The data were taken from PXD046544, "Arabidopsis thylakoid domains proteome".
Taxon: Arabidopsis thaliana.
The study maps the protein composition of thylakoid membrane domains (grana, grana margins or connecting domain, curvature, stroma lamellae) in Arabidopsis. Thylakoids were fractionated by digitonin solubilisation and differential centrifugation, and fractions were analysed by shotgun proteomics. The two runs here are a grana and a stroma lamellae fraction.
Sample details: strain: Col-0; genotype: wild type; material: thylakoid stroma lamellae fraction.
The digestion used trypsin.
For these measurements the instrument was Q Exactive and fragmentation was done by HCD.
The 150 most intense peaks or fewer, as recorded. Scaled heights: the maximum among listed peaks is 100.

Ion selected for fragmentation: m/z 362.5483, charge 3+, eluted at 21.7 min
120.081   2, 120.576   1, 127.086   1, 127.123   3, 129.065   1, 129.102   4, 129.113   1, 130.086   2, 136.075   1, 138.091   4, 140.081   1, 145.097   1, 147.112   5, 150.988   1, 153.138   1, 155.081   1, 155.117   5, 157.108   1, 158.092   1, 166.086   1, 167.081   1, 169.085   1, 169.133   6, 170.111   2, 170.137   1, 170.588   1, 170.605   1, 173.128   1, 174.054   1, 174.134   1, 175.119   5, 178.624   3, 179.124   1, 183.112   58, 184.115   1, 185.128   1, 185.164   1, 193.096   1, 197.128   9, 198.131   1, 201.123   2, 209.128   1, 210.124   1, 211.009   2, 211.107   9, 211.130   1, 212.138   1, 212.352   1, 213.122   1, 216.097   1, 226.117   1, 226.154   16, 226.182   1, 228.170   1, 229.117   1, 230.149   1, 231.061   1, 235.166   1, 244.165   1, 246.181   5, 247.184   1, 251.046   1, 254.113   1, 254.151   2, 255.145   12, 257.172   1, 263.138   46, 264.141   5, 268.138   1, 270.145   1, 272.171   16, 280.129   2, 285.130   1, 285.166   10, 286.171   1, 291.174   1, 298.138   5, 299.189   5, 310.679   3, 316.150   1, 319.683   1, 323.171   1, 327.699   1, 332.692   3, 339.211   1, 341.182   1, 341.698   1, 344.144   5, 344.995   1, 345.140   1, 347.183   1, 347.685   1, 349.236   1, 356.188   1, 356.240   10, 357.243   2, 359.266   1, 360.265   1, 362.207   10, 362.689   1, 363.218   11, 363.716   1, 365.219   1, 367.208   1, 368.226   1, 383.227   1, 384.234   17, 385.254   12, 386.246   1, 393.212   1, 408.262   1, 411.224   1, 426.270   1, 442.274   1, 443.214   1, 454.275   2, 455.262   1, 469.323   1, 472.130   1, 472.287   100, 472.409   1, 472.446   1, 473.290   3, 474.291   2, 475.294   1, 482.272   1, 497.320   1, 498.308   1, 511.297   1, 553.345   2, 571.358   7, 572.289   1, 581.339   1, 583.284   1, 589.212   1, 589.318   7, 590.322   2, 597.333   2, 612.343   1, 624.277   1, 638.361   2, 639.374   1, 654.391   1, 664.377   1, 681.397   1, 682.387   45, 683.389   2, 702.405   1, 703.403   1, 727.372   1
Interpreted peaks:
| m/z | ion |
|---|---|
| 384.23 | b3 |
| 356.24 | a3 |
| 285.17 | b2 |
| 589.32 | y5 |
| 246.18 | y2 |
| 147.11 | y1 |
| 129.10 | y1-H2O |
| 130.09 | y1-NH3 |
| 357.24 | a3 iso1 |
| 590.32 | y5 iso1 |
| 359.27 | y3 |
| 286.17 | b2 iso1 |
| 497.32 | b4 |
| 702.41 | y6 |
| 257.17 | a2 |
| 727.37 | b6 |
| 367.21 | b3-NH3 |
| 469.32 | a4 |
| 228.17 | y2-H2O |
| 703.40 | y6 iso1 |
| 247.18 | y2 iso1 |
| 612.34 | b5 |
| 572.29 | y5-NH3 |
| 268.14 | b2-NH3 |
| 129.11 | a1 |
Match: RQVIDDIVK
Estimated probability: 90%
PTMs: none; Calculated mass: 1084.6241 Da; Precursor error: -0.9 ppm; Intensity explained: 13%; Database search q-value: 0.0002; Protein: ATP synthase subunit delta, chloroplastic (ATPD, Q9SSS9); Location: 103-111; Taxon: Arabidopsis thaliana; Observed mass: 1084.623 Da; Residues the ladder does not order: R1-Q2